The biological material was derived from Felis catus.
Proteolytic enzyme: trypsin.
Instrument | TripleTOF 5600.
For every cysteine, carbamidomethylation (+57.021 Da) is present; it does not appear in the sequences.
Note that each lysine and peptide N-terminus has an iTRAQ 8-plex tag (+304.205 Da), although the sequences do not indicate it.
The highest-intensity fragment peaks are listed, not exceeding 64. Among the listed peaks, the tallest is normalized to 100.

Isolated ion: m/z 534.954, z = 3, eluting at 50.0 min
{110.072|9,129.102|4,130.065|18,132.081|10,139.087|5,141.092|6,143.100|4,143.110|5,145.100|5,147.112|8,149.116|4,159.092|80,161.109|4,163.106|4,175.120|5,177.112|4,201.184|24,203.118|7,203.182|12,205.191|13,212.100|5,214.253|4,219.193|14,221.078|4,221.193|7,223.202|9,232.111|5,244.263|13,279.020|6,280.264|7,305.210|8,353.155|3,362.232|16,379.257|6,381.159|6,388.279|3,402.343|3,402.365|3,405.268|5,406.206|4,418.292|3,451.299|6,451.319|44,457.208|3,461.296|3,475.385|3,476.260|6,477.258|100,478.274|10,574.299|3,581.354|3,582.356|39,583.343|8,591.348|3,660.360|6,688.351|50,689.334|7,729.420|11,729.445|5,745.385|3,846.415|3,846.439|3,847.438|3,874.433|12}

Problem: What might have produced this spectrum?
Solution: GDPNWFMK
ID confidence: 99%

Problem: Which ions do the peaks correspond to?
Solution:
- 451.32: y1 +K
- 582.36: y2 +M
- 729.42: y3 +F
- 362.23: b1 +G
- 477.26: b2 +D
- 688.35: b4 +PN
- 874.43: b5 +W
- 660.36: a4
- 846.44: a5
- 212.10: int(PN)
- 159.09: immonium W
- 305.21: whole tag

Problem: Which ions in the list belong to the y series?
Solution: y1, y2 and y3.

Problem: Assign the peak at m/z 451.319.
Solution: The peak at m/z 451.319 is assigned to y1, which represents the last residue (K), charge 1+.

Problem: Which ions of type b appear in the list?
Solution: b1, b2, b4 and b5.

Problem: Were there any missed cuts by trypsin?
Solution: There are none.